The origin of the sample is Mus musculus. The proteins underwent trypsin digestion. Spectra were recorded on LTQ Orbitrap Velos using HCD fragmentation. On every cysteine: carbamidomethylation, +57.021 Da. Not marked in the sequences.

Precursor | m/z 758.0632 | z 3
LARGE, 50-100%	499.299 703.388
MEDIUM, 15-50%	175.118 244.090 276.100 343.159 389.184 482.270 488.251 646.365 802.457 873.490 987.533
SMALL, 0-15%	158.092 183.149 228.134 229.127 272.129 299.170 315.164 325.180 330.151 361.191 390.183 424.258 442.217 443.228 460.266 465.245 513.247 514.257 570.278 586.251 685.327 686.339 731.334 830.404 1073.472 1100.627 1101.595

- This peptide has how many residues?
  It contains 22 residues.

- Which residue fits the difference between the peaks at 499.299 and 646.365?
  The gap comes to 147.066. The residue that fits is phenylalanine (F), residue mass 147.068.

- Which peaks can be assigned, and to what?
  {"y6": 703.388, "y4": 499.299, "y7": 802.457, "b3": 276.100, "y9": 987.533, "y4-NH3": 482.270, "y8": 873.490, "y1": 175.118, "b5": 488.251, "b4": 389.184, "y5": 646.365, "int(VQD)": 343.159, "int(QD)": 244.090, "int(VQ)": 228.134, "y10": 1100.627, "a4": 361.191, "b8": 830.404, "b7": 731.334, "y1-NH3": 158.092, "int(LNA)": 299.170}

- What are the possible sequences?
  GAM[Oxidation]LVQDVAGDVLNAVGFPLNR
Conf.: 99%

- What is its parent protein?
  Uncharacterized protein (1810009N02Rik, Q9D927), residues 181 to 202.

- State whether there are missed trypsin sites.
  The peptide contains none.